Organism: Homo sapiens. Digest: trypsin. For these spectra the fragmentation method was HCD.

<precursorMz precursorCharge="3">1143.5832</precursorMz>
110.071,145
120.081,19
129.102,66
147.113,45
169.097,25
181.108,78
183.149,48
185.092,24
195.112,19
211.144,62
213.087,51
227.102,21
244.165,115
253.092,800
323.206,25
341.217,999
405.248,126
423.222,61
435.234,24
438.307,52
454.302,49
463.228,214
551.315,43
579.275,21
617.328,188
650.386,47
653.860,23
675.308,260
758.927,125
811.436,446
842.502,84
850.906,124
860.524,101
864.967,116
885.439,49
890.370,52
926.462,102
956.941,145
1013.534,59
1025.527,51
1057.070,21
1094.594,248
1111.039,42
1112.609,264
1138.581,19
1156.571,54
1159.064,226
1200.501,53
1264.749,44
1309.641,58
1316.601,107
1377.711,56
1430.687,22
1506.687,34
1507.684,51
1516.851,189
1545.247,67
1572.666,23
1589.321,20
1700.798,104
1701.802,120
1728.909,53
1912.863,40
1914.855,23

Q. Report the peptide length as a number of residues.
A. The peptide is 31 residues long.

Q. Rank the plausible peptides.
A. HDPLPDPLKVPPPLPDPSSIC(cam)MVDPEMLPPK
ID confidence: high
Not ruled out: none close

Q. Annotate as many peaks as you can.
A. 341.217: y3 | 253.092: b2 | 811.436: y7 | 1112.609: b10 | 675.308: b6 | 1094.594: b10-H2O | 1159.064: y21^2+ | 463.228: b4 | 1516.851: b14 | 617.328: int(PPPLPD) | 956.941: y17^2+ | 110.071: H immonium | 405.248: int(PPPL) | 758.927: b14^2+ | 850.906: y15^2+ | 1701.802: y15 13C | 864.967: b16^2+ | 244.165: y2 | 1316.601: y11 | 1700.798: y15 | 926.462: y8 | 129.102: y1-H2O | 211.144: int(PL) | 423.222: int(DPLP) | 1013.534: b9 | 1309.641: b24^2+ | 1377.711: y25^2+ | 1156.571: y10 | 438.307: int(PLKV) | 213.087: int(DP) | 1025.527: y9 | 454.302: y4 | 885.439: b8 | 183.149: int(PL-CO) | 650.386: int(PDPLKV) | 147.113: y1 | 551.315: int(PDPLK) | 1912.863: y17 | 323.206: y3-H2O | 185.092: int(PS) | 435.234: a4 | 653.860: b12^2+ | 1057.070: b20^2+ | 227.102: int(PE) | 195.112: int(PP)

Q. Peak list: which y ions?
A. y1, y2, y3, y4, y7, y8, y9, y10, y11, y15, y17, y21 and y25.